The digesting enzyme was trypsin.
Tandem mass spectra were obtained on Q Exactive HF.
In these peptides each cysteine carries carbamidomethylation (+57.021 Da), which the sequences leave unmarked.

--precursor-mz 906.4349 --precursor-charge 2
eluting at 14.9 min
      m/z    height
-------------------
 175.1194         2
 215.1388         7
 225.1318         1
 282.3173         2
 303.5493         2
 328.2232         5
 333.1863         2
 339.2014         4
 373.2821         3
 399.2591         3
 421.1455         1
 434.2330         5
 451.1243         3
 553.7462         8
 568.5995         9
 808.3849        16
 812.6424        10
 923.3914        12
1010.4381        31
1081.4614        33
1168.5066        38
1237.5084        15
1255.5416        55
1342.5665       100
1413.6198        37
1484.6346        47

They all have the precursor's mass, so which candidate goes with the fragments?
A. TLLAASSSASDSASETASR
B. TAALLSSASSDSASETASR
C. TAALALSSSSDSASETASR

A, peptide TLLAASSSASDSASETASR. b and y ions matched: 15 for A, 9 for B and 6 for C.

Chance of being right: 0.99
Fragment assignments:
175.1194: y1
333.1863: y3
434.2330: y4
808.3849: y8
923.3914: y9
1010.4381: y10
1081.4614: y11
1168.5066: y12
1255.5416: y13
1342.5665: y14
1413.6198: y15
1484.6346: y16
215.1388: b2
328.2232: b3
399.2591: b4
1237.5084: y13-H2O